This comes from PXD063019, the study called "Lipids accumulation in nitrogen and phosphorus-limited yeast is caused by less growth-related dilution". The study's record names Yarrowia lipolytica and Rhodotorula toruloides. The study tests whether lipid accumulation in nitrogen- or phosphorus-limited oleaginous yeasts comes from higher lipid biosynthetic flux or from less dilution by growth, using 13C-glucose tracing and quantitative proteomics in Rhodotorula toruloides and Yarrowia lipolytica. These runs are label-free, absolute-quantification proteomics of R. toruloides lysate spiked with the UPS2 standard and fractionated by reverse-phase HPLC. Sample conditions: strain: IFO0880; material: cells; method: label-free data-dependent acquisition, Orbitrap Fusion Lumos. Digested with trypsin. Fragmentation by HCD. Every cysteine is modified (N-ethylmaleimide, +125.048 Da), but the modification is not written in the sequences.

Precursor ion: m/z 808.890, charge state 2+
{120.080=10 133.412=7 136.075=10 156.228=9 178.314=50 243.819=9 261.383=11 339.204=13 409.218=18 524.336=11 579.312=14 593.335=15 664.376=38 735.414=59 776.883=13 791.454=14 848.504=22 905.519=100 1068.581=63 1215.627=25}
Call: ANDTM[Oxidation]YGLAAAIFSR - 99%
Formula: C70H109N19O23S
Monoisotopic mass: 1615.7664 Da
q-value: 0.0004
Observed mass: 1615.765 Da
Residues the ladder does not order: A1-T4, A11-I12, F13-R15
Assigned peaks:
ion	m/z
imm(F)	120.080
imm(Y)	136.075
y3	409.218
y5	593.335
y6	664.376
y7	735.414
y8	848.504
y9	905.519
y10	1068.581
y11	1215.627